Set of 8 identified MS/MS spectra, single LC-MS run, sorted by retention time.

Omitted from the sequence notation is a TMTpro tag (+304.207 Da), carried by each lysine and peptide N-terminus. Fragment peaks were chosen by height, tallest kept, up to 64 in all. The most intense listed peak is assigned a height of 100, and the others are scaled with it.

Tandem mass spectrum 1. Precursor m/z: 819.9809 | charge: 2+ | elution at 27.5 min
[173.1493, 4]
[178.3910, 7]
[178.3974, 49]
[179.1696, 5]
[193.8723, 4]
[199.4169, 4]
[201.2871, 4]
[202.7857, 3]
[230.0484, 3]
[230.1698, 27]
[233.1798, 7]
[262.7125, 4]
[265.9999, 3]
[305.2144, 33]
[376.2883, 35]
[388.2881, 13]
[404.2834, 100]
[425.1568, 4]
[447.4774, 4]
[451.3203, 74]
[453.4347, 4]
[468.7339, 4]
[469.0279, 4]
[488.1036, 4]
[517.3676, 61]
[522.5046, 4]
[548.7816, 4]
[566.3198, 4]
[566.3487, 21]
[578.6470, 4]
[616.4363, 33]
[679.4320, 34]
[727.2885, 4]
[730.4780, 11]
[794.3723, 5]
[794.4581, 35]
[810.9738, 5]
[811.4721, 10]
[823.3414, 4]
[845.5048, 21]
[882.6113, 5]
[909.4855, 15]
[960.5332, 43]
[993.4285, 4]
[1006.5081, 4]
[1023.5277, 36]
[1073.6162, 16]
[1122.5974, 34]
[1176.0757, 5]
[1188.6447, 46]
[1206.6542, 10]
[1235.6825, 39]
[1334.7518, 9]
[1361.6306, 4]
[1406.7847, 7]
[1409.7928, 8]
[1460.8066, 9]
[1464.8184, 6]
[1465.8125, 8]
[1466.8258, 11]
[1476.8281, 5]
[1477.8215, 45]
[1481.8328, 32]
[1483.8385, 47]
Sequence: VIVNDDLDK
Certainty: firm, 99%
Bond coverage: 8 of 8
Assignments:
[173.1493, 4] [unassigned]
[178.3910, 7] [unassigned]
[178.3974, 49] [unassigned]
[179.1696, 5] [unassigned]
[193.8723, 4] [unassigned]
[199.4169, 4] [unassigned]
[201.2871, 4] [unassigned]
[202.7857, 3] [unassigned]
[230.0484, 3] [unassigned]
[230.1698, 27] [unassigned]
[233.1798, 7] [unassigned]
[262.7125, 4] [unassigned]
[265.9999, 3] [unassigned]
[305.2144, 33] [tag ion]
[376.2883, 35] [a1]
[388.2881, 13] [unassigned]
[404.2834, 100] [b1]
[425.1568, 4] [unassigned]
[447.4774, 4] [unassigned]
[451.3203, 74] [y1]
[453.4347, 4] [unassigned]
[468.7339, 4] [unassigned]
[469.0279, 4] [unassigned]
[488.1036, 4] [unassigned]
[517.3676, 61] [b2]
[522.5046, 4] [unassigned]
[548.7816, 4] [unassigned]
[566.3198, 4] [unassigned]
[566.3487, 21] [y2]
[578.6470, 4] [unassigned]
[616.4363, 33] [b3]
[679.4320, 34] [y3]
[727.2885, 4] [unassigned]
[730.4780, 11] [b4]
[794.3723, 5] [unassigned]
[794.4581, 35] [y4]
[810.9738, 5] [precursor-H2O^2+]
[811.4721, 10] [precursor-NH3^2+]
[823.3414, 4] [unassigned]
[845.5048, 21] [b5]
[882.6113, 5] [unassigned]
[909.4855, 15] [y5]
[960.5332, 43] [b6]
[993.4285, 4] [unassigned]
[1006.5081, 4] [y6-NH3]
[1023.5277, 36] [y6]
[1073.6162, 16] [b7]
[1122.5974, 34] [y7]
[1176.0757, 5] [unassigned]
[1188.6447, 46] [b8]
[1206.6542, 10] [unassigned]
[1235.6825, 39] [y8]
[1334.7518, 9] [unassigned]
[1361.6306, 4] [unassigned]
[1406.7847, 7] [unassigned]
[1409.7928, 8] [unassigned]
[1460.8066, 9] [unassigned]
[1464.8184, 6] [unassigned]
[1465.8125, 8] [unassigned]
[1466.8258, 11] [unassigned]
[1476.8281, 5] [unassigned]
[1477.8215, 45] [unassigned]
[1481.8328, 32] [unassigned]
[1483.8385, 47] [unassigned]

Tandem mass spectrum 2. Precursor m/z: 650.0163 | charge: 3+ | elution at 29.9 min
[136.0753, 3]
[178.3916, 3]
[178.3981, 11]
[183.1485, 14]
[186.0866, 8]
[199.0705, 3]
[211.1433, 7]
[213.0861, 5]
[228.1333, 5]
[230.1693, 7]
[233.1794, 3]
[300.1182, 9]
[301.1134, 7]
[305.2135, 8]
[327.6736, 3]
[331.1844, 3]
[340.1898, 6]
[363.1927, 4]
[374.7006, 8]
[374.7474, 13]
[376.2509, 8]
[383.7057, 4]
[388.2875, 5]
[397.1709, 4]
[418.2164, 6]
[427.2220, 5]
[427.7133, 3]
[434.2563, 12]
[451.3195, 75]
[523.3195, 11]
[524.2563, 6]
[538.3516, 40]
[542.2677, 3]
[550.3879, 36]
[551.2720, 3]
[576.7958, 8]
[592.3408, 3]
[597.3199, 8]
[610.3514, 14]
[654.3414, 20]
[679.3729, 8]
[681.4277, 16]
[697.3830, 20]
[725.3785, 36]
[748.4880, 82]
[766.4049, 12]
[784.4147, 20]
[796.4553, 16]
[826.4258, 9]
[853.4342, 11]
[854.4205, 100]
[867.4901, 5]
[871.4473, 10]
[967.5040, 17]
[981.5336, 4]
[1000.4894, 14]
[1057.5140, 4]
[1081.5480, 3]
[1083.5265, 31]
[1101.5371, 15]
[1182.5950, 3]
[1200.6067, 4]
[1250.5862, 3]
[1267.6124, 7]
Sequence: EYGAEINADMVK
Certainty: firm, 99%
Bond coverage: 11 of 11
Assignments:
[136.0753, 3] [immonium Y]
[178.3916, 3] [unassigned]
[178.3981, 11] [unassigned]
[183.1485, 14] [unassigned]
[186.0866, 8] [internal NA]
[199.0705, 3] [unassigned]
[211.1433, 7] [unassigned]
[213.0861, 5] [unassigned]
[228.1333, 5] [internal IN]
[230.1693, 7] [unassigned]
[233.1794, 3] [unassigned]
[300.1182, 9] [unassigned]
[301.1134, 7] [internal NAD]
[305.2135, 8] [tag ion]
[327.6736, 3] [unassigned]
[331.1844, 3] [unassigned]
[340.1898, 6] [unassigned]
[363.1927, 4] [unassigned]
[374.7006, 8] [unassigned]
[374.7474, 13] [unassigned]
[376.2509, 8] [unassigned]
[383.7057, 4] [unassigned]
[388.2875, 5] [unassigned]
[397.1709, 4] [unassigned]
[418.2164, 6] [unassigned]
[427.2220, 5] [unassigned]
[427.7133, 3] [unassigned]
[434.2563, 12] [b1]
[451.3195, 75] [y1]
[523.3195, 11] [unassigned]
[524.2563, 6] [unassigned]
[538.3516, 40] [unassigned]
[542.2677, 3] [unassigned]
[550.3879, 36] [y2]
[551.2720, 3] [unassigned]
[576.7958, 8] [unassigned]
[592.3408, 3] [unassigned]
[597.3199, 8] [b2]
[610.3514, 14] [unassigned]
[654.3414, 20] [b3]
[679.3729, 8] [unassigned]
[681.4277, 16] [y3]
[697.3830, 20] [unassigned]
[725.3785, 36] [b4]
[748.4880, 82] [unassigned]
[766.4049, 12] [unassigned]
[784.4147, 20] [unassigned]
[796.4553, 16] [y4]
[826.4258, 9] [a5]
[853.4342, 11] [unassigned]
[854.4205, 100] [b5]
[867.4901, 5] [y5]
[871.4473, 10] [unassigned]
[967.5040, 17] [b6]
[981.5336, 4] [y6]
[1000.4894, 14] [unassigned]
[1057.5140, 4] [unassigned]
[1081.5480, 3] [b7]
[1083.5265, 31] [unassigned]
[1101.5371, 15] [unassigned]
[1182.5950, 3] [unassigned]
[1200.6067, 4] [unassigned]
[1250.5862, 3] [b9-NH3]
[1267.6124, 7] [b9]
Apparently also in the isolation window: AFSSSSETVPLSK [z=3] - b2 523.3195, y2 538.3516, b3 610.3514, b4 697.3830, y4 748.4880, b5 784.4147, b6 871.4473, b7 1000.4894, b8 1101.5371, b9 1200.6067

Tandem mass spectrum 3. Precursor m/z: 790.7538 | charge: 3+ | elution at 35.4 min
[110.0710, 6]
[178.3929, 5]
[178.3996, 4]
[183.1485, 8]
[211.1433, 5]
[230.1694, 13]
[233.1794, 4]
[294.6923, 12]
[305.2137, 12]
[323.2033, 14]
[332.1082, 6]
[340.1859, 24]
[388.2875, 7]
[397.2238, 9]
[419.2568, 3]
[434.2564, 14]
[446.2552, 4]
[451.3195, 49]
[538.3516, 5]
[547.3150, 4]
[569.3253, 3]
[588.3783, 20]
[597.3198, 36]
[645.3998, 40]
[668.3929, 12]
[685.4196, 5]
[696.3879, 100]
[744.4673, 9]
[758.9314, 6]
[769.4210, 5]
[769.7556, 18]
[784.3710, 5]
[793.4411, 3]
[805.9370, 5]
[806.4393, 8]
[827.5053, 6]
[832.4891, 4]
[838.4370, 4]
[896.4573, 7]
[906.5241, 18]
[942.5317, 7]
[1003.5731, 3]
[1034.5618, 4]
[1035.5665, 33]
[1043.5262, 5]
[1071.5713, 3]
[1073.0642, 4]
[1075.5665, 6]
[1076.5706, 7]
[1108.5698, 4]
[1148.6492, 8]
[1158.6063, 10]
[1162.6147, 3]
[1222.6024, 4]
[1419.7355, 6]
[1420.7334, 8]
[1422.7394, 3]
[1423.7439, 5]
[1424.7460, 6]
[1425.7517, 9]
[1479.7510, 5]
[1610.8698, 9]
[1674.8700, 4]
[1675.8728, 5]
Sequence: EYVPIEISEDM(ox)VGHK
Certainty: firm, 99%
Bond coverage: 12 of 14
Assignments:
[110.0710, 6] [immonium H]
[178.3929, 5] [unassigned]
[178.3996, 4] [unassigned]
[183.1485, 8] [internal PI-CO]
[211.1433, 5] [internal PI]
[230.1694, 13] [unassigned]
[233.1794, 4] [unassigned]
[294.6923, 12] [y2^2+]
[305.2137, 12] [tag ion]
[323.2033, 14] [y3^2+]
[332.1082, 6] [internal SED]
[340.1859, 24] [internal PIE]
[388.2875, 7] [unassigned]
[397.2238, 9] [unassigned]
[419.2568, 3] [unassigned]
[434.2564, 14] [b1]
[446.2552, 4] [y5^2+]
[451.3195, 49] [y1]
[538.3516, 5] [unassigned]
[547.3150, 4] [unassigned]
[569.3253, 3] [a2]
[588.3783, 20] [y2]
[597.3198, 36] [b2]
[645.3998, 40] [y3]
[668.3929, 12] [a3]
[685.4196, 5] [unassigned]
[696.3879, 100] [b3]
[744.4673, 9] [y4]
[758.9314, 6] [unassigned]
[769.4210, 5] [precursor-CH4SO^3+]
[769.7556, 18] [unassigned]
[784.3710, 5] [unassigned]
[793.4411, 3] [b4]
[805.9370, 5] [unassigned]
[806.4393, 8] [unassigned]
[827.5053, 6] [y5-CH4SO]
[832.4891, 4] [unassigned]
[838.4370, 4] [unassigned]
[896.4573, 7] [unassigned]
[906.5241, 18] [b5]
[942.5317, 7] [y6-CH4SO]
[1003.5731, 3] [unassigned]
[1034.5618, 4] [unassigned]
[1035.5665, 33] [b6]
[1043.5262, 5] [unassigned]
[1071.5713, 3] [y7-CH4SO]
[1073.0642, 4] [unassigned]
[1075.5665, 6] [unassigned]
[1076.5706, 7] [unassigned]
[1108.5698, 4] [unassigned]
[1148.6492, 8] [b7]
[1158.6063, 10] [y8-CH4SO]
[1162.6147, 3] [unassigned]
[1222.6024, 4] [y8]
[1419.7355, 6] [unassigned]
[1420.7334, 8] [unassigned]
[1422.7394, 3] [unassigned]
[1423.7439, 5] [unassigned]
[1424.7460, 6] [unassigned]
[1425.7517, 9] [unassigned]
[1479.7510, 5] [b10]
[1610.8698, 9] [y12-CH4SO]
[1674.8700, 4] [y12]
[1675.8728, 5] [y12 13C]

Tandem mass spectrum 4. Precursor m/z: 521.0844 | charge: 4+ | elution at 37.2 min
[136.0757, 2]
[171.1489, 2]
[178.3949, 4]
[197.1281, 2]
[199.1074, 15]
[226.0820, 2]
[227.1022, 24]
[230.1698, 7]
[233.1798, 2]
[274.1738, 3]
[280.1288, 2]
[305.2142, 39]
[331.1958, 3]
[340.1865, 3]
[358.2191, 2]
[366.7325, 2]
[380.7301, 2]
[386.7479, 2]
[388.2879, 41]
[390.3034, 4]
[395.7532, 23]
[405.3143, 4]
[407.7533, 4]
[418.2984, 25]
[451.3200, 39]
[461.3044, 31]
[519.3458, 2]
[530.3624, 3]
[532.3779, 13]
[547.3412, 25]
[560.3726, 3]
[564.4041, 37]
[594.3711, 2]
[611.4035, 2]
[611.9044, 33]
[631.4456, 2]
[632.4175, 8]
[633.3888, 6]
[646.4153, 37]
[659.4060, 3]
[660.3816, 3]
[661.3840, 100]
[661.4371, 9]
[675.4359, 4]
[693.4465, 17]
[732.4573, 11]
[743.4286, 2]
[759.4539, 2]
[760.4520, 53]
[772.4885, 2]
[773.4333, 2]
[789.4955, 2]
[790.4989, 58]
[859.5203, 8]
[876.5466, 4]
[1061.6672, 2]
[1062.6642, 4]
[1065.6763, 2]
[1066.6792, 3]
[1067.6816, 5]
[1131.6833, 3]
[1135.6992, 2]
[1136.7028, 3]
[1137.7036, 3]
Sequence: LENVVKPEIK
Certainty: firm, 99%
Bond coverage: 9 of 9
Assignments:
[136.0757, 2] [unassigned]
[171.1489, 2] [unassigned]
[178.3949, 4] [unassigned]
[197.1281, 2] [unassigned]
[199.1074, 15] [internal PE-CO]
[226.0820, 2] [unassigned]
[227.1022, 24] [internal PE]
[230.1698, 7] [unassigned]
[233.1798, 2] [unassigned]
[274.1738, 3] [unassigned]
[280.1288, 2] [unassigned]
[305.2142, 39] [tag ion]
[331.1958, 3] [unassigned]
[340.1865, 3] [internal PEI]
[358.2191, 2] [unassigned]
[366.7325, 2] [unassigned]
[380.7301, 2] [unassigned]
[386.7479, 2] [y4-H2O^2+]
[388.2879, 41] [unassigned]
[390.3034, 4] [a1]
[395.7532, 23] [y4^2+]
[405.3143, 4] [unassigned]
[407.7533, 4] [unassigned]
[418.2984, 25] [b1]
[451.3200, 39] [y1]
[461.3044, 31] [unassigned]
[519.3458, 2] [a2]
[530.3624, 3] [internal KP]
[532.3779, 13] [internal VK]
[547.3412, 25] [b2]
[560.3726, 3] [unassigned]
[564.4041, 37] [y2]
[594.3711, 2] [unassigned]
[611.4035, 2] [unassigned]
[611.9044, 33] [y5^2+]
[631.4456, 2] [internal VVK]
[632.4175, 8] [unassigned]
[633.3888, 6] [a3]
[646.4153, 37] [b6^2+]
[659.4060, 3] [internal KPE]
[660.3816, 3] [unassigned]
[661.3840, 100] [b3]
[661.4371, 9] [y6^2+]
[675.4359, 4] [y3-H2O]
[693.4465, 17] [y3]
[732.4573, 11] [a4]
[743.4286, 2] [b4-NH3]
[759.4539, 2] [unassigned]
[760.4520, 53] [b4]
[772.4885, 2] [y4-H2O]
[773.4333, 2] [unassigned]
[789.4955, 2] [unassigned]
[790.4989, 58] [y4]
[859.5203, 8] [b5]
[876.5466, 4] [unassigned]
[1061.6672, 2] [unassigned]
[1062.6642, 4] [unassigned]
[1065.6763, 2] [unassigned]
[1066.6792, 3] [unassigned]
[1067.6816, 5] [unassigned]
[1131.6833, 3] [unassigned]
[1135.6992, 2] [unassigned]
[1136.7028, 3] [unassigned]
[1137.7036, 3] [unassigned]

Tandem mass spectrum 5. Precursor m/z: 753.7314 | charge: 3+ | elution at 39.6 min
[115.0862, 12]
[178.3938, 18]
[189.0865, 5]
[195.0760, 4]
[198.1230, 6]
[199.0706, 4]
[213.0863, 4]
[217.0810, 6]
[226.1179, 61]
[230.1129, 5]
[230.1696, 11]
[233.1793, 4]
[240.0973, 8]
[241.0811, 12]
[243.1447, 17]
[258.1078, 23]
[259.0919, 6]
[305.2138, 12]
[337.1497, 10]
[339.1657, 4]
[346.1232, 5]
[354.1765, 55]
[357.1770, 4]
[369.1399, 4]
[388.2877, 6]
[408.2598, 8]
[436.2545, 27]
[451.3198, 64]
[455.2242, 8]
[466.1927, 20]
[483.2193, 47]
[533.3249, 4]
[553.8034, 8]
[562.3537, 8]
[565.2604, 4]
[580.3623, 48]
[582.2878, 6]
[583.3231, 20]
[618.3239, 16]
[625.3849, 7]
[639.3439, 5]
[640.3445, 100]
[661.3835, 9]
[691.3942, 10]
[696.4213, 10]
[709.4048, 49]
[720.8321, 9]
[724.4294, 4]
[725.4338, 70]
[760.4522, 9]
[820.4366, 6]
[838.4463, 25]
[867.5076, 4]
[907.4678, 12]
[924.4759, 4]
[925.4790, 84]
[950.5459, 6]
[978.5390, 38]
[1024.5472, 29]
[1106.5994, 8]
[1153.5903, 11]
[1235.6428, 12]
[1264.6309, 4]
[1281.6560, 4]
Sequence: MFGLPQQEVSEEEK
Certainty: firm, 99%
Bond coverage: 11 of 13
Assignments:
[115.0862, 12] [unassigned]
[178.3938, 18] [unassigned]
[189.0865, 5] [internal SE-CO]
[195.0760, 4] [unassigned]
[198.1230, 6] [internal PQ-CO]
[199.0706, 4] [internal SE-H2O]
[213.0863, 4] [unassigned]
[217.0810, 6] [internal SE]
[226.1179, 61] [internal PQ]
[230.1129, 5] [internal QE-CO]
[230.1696, 11] [unassigned]
[233.1793, 4] [unassigned]
[240.0973, 8] [internal QE-H2O]
[241.0811, 12] [internal EE-H2O]
[243.1447, 17] [unassigned]
[258.1078, 23] [internal QE]
[259.0919, 6] [internal EE]
[305.2138, 12] [tag ion]
[337.1497, 10] [unassigned]
[339.1657, 4] [internal QEV-H2O]
[346.1232, 5] [internal SEE]
[354.1765, 55] [internal PQQ]
[357.1770, 4] [internal QEV]
[369.1399, 4] [unassigned]
[388.2877, 6] [unassigned]
[408.2598, 8] [a1]
[436.2545, 27] [b1]
[451.3198, 64] [y1]
[455.2242, 8] [unassigned]
[466.1927, 20] [unassigned]
[483.2193, 47] [internal PQQE]
[533.3249, 4] [unassigned]
[553.8034, 8] [unassigned]
[562.3537, 8] [y2-H2O]
[565.2604, 4] [unassigned]
[580.3623, 48] [y2]
[582.2878, 6] [internal PQQEV]
[583.3231, 20] [b2]
[618.3239, 16] [unassigned]
[625.3849, 7] [unassigned]
[639.3439, 5] [unassigned]
[640.3445, 100] [b3]
[661.3835, 9] [unassigned]
[691.3942, 10] [y3-H2O]
[696.4213, 10] [unassigned]
[709.4048, 49] [y3]
[720.8321, 9] [unassigned]
[724.4294, 4] [unassigned]
[725.4338, 70] [unassigned]
[760.4522, 9] [unassigned]
[820.4366, 6] [y4-H2O]
[838.4463, 25] [y4]
[867.5076, 4] [unassigned]
[907.4678, 12] [y5-H2O]
[924.4759, 4] [unassigned]
[925.4790, 84] [y5]
[950.5459, 6] [a6]
[978.5390, 38] [b6]
[1024.5472, 29] [y6]
[1106.5994, 8] [b7]
[1153.5903, 11] [y7]
[1235.6428, 12] [b8]
[1264.6309, 4] [y8-NH3]
[1281.6560, 4] [y8]

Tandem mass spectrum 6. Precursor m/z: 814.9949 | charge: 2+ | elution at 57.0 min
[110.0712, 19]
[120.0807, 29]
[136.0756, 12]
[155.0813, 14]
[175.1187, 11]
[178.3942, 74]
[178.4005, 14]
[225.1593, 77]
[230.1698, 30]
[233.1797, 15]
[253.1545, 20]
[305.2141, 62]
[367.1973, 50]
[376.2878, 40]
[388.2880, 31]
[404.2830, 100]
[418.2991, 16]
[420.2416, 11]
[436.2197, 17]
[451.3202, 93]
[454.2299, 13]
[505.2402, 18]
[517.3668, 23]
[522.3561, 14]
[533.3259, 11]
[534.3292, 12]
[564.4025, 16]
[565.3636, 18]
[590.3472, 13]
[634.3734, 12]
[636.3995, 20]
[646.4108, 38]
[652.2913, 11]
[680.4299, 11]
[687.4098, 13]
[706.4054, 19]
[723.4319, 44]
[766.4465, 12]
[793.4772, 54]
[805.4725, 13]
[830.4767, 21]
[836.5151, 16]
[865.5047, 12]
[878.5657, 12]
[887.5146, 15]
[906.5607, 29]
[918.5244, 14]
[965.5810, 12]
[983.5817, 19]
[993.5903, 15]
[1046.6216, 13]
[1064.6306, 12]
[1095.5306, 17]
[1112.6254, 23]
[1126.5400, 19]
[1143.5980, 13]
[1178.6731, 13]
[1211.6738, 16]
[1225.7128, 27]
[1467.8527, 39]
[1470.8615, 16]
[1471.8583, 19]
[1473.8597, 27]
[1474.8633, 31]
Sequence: VIEFLSANK
Certainty: firm, 99%
Bond coverage: 8 of 8
Assignments:
[110.0712, 19] [unassigned]
[120.0807, 29] [immonium F]
[136.0756, 12] [unassigned]
[155.0813, 14] [unassigned]
[175.1187, 11] [unassigned]
[178.3942, 74] [unassigned]
[178.4005, 14] [unassigned]
[225.1593, 77] [unassigned]
[230.1698, 30] [unassigned]
[233.1797, 15] [unassigned]
[253.1545, 20] [unassigned]
[305.2141, 62] [tag ion]
[367.1973, 50] [unassigned]
[376.2878, 40] [a1]
[388.2880, 31] [unassigned]
[404.2830, 100] [b1]
[418.2991, 16] [unassigned]
[420.2416, 11] [unassigned]
[436.2197, 17] [unassigned]
[451.3202, 93] [y1]
[454.2299, 13] [unassigned]
[505.2402, 18] [unassigned]
[517.3668, 23] [b2]
[522.3561, 14] [unassigned]
[533.3259, 11] [unassigned]
[534.3292, 12] [unassigned]
[564.4025, 16] [unassigned]
[565.3636, 18] [y2]
[590.3472, 13] [unassigned]
[634.3734, 12] [unassigned]
[636.3995, 20] [y3]
[646.4108, 38] [b3]
[652.2913, 11] [unassigned]
[680.4299, 11] [unassigned]
[687.4098, 13] [unassigned]
[706.4054, 19] [y4-NH3]
[723.4319, 44] [y4]
[766.4465, 12] [unassigned]
[793.4772, 54] [b4]
[805.4725, 13] [unassigned]
[830.4767, 21] [unassigned]
[836.5151, 16] [y5]
[865.5047, 12] [unassigned]
[878.5657, 12] [a5]
[887.5146, 15] [unassigned]
[906.5607, 29] [b5]
[918.5244, 14] [unassigned]
[965.5810, 12] [y6-H2O]
[983.5817, 19] [y6]
[993.5903, 15] [b6]
[1046.6216, 13] [b7-H2O]
[1064.6306, 12] [b7]
[1095.5306, 17] [unassigned]
[1112.6254, 23] [y7]
[1126.5400, 19] [unassigned]
[1143.5980, 13] [unassigned]
[1178.6731, 13] [b8]
[1211.6738, 16] [unassigned]
[1225.7128, 27] [y8]
[1467.8527, 39] [unassigned]
[1470.8615, 16] [unassigned]
[1471.8583, 19] [unassigned]
[1473.8597, 27] [unassigned]
[1474.8633, 31] [unassigned]

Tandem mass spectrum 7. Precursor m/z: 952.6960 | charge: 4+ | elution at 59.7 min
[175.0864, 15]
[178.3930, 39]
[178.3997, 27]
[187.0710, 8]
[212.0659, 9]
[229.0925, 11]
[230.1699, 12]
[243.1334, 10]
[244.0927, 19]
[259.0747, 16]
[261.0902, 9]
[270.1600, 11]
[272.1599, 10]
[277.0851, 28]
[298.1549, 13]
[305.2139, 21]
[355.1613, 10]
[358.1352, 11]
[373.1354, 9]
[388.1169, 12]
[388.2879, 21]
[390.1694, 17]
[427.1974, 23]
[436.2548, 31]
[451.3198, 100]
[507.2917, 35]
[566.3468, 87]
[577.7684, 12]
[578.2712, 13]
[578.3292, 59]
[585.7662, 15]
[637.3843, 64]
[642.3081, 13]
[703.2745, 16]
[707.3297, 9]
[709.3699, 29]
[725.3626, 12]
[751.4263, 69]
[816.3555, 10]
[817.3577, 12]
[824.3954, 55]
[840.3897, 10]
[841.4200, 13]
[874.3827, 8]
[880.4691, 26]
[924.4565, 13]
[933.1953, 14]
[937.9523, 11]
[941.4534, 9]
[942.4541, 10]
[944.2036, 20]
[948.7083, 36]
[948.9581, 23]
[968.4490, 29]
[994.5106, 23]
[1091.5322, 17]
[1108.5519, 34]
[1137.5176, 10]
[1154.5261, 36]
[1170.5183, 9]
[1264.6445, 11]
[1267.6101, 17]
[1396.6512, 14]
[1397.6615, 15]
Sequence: MAAM(ox)DQWLEM(ox)EIGITGGEEDGVNNENADK
Certainty: firm, 99%
Bond coverage: 17 of 28
Assignments:
[175.0864, 15] [unassigned]
[178.3930, 39] [unassigned]
[178.3997, 27] [unassigned]
[187.0710, 8] [internal GE]
[212.0659, 9] [unassigned]
[229.0925, 11] [internal NN]
[230.1699, 12] [unassigned]
[243.1334, 10] [internal LE]
[244.0927, 19] [internal DQ]
[259.0747, 16] [internal EM(ox)-H2O]
[261.0902, 9] [unassigned]
[270.1600, 11] [unassigned]
[272.1599, 10] [internal GIT]
[277.0851, 28] [internal EM(ox)]
[298.1549, 13] [unassigned]
[305.2139, 21] [tag ion]
[355.1613, 10] [unassigned]
[358.1352, 11] [internal NNE]
[373.1354, 9] [internal GGEE]
[388.1169, 12] [unassigned]
[388.2879, 21] [unassigned]
[390.1694, 17] [internal LEM(ox)]
[427.1974, 23] [unassigned]
[436.2548, 31] [b1]
[451.3198, 100] [y1]
[507.2917, 35] [b2]
[566.3468, 87] [y2]
[577.7684, 12] [unassigned]
[578.2712, 13] [unassigned]
[578.3292, 59] [b3]
[585.7662, 15] [unassigned]
[637.3843, 64] [y3]
[642.3081, 13] [unassigned]
[703.2745, 16] [unassigned]
[707.3297, 9] [unassigned]
[709.3699, 29] [unassigned]
[725.3626, 12] [b4]
[751.4263, 69] [y4]
[816.3555, 10] [unassigned]
[817.3577, 12] [unassigned]
[824.3954, 55] [unassigned]
[840.3897, 10] [b5]
[841.4200, 13] [unassigned]
[874.3827, 8] [unassigned]
[880.4691, 26] [y5]
[924.4565, 13] [unassigned]
[933.1953, 14] [unassigned]
[937.9523, 11] [unassigned]
[941.4534, 9] [unassigned]
[942.4541, 10] [unassigned]
[944.2036, 20] [unassigned]
[948.7083, 36] [unassigned]
[948.9581, 23] [unassigned]
[968.4490, 29] [b6]
[994.5106, 23] [y6]
[1091.5322, 17] [y7-NH3]
[1108.5519, 34] [y7]
[1137.5176, 10] [unassigned]
[1154.5261, 36] [b7]
[1170.5183, 9] [unassigned]
[1264.6445, 11] [y9]
[1267.6101, 17] [b8]
[1396.6512, 14] [b9]
[1397.6615, 15] [b9 13C]

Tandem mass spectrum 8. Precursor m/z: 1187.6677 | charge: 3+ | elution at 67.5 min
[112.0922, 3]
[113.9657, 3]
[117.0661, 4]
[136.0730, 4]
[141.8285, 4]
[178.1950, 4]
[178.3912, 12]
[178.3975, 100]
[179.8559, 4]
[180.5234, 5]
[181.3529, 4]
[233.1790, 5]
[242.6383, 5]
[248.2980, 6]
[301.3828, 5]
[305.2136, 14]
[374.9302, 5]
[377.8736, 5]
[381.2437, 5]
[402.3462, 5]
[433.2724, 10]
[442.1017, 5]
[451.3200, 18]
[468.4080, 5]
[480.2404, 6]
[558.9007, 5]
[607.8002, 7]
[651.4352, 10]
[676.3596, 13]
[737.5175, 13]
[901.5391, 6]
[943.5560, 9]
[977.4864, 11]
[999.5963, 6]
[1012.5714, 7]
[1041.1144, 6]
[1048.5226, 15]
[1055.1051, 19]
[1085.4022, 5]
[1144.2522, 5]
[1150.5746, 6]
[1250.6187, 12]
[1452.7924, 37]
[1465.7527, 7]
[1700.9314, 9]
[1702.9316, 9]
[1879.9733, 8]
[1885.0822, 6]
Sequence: QQDETAATTITVIKPTLETMETVK
Certainty: good, 90%
Bond coverage: 11 of 23
Assignments:
[112.0922, 3] [unassigned]
[113.9657, 3] [unassigned]
[117.0661, 4] [unassigned]
[136.0730, 4] [unassigned]
[141.8285, 4] [unassigned]
[178.1950, 4] [unassigned]
[178.3912, 12] [unassigned]
[178.3975, 100] [unassigned]
[179.8559, 4] [unassigned]
[180.5234, 5] [unassigned]
[181.3529, 4] [unassigned]
[233.1790, 5] [unassigned]
[242.6383, 5] [unassigned]
[248.2980, 6] [unassigned]
[301.3828, 5] [unassigned]
[305.2136, 14] [tag ion]
[374.9302, 5] [unassigned]
[377.8736, 5] [unassigned]
[381.2437, 5] [unassigned]
[402.3462, 5] [unassigned]
[433.2724, 10] [b1]
[442.1017, 5] [unassigned]
[451.3200, 18] [y1]
[468.4080, 5] [unassigned]
[480.2404, 6] [unassigned]
[558.9007, 5] [unassigned]
[607.8002, 7] [unassigned]
[651.4352, 10] [y3]
[676.3596, 13] [b3]
[737.5175, 13] [unassigned]
[901.5391, 6] [unassigned]
[943.5560, 9] [unassigned]
[977.4864, 11] [b6]
[999.5963, 6] [y12^2+]
[1012.5714, 7] [y6]
[1041.1144, 6] [unassigned]
[1048.5226, 15] [b7]
[1055.1051, 19] [b14^2+]
[1085.4022, 5] [unassigned]
[1144.2522, 5] [unassigned]
[1150.5746, 6] [unassigned]
[1250.6187, 12] [b9]
[1452.7924, 37] [y10]
[1465.7527, 7] [unassigned]
[1700.9314, 9] [unassigned]
[1702.9316, 9] [unassigned]
[1879.9733, 8] [unassigned]
[1885.0822, 6] [y11]

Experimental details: Species: Saccharomyces cerevisiae. Cells harvested by centrifugation, rinsed with 20% TCA, digested, TMT-labelled and multiplexed; proteome and phosphopeptide-enriched fractions analysed on Orbitrap Fusion Lumos and Orbitrap Eclipse. Experimental condition: strain: W303; material: cells; genotype: wild type; medium: YEPD (yeast extract, peptone, glucose); method: TMT isobaric labelling. Protease used: trypsin. Fragmentation used: HCD.